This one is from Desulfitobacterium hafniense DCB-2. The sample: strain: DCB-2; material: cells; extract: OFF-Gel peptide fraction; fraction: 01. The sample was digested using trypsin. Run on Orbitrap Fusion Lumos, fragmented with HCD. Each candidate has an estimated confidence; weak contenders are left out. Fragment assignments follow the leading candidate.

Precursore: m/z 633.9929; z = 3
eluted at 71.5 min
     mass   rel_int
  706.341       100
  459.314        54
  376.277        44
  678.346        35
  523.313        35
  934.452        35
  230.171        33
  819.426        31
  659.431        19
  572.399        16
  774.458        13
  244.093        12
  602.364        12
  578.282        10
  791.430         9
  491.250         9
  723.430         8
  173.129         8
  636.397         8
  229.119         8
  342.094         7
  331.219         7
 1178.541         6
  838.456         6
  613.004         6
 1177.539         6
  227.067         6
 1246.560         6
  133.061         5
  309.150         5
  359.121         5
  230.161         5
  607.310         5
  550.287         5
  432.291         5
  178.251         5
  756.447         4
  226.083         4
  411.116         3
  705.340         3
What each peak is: y1 376.277, y2 523.313, y3 636.397, y4 723.430, y5 838.456, b1 331.219, b2 491.250, b3 578.282, b5 706.341, b6 819.426, b7 934.452, b9 1177.539, y2-CH4SO 459.314, y3-CH4SO 572.399, y4-CH4SO 659.431, y5-CH4SO 774.458, b10-H2O 1246.560, a3 550.287, a5 678.346, a6 791.430, internal LD 229.119, internal DQ 244.093, internal DQD 359.121, tag ion 230.171, b9 isotope 1178.541
Match: (tmt)-TC(cam)SGALDQDSLM(ox)K(tmt), 99%
Mods: a TMT 6/10/11-plex tag on the N-terminus, carbamidomethylation on C2, oxidation on M12 and a TMT 6/10/11-plex tag on K13
Calculated monoisotopic mass: 1898.9483 Da
Precursor error: +4.5 ppm
Share of listed intensity explained: 86%
Bond coverage: 11 of 12
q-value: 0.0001
Organism: Desulfitobacterium hafniense
Observed mass: 1898.957 Da
Stretches of unproven order: G4-A5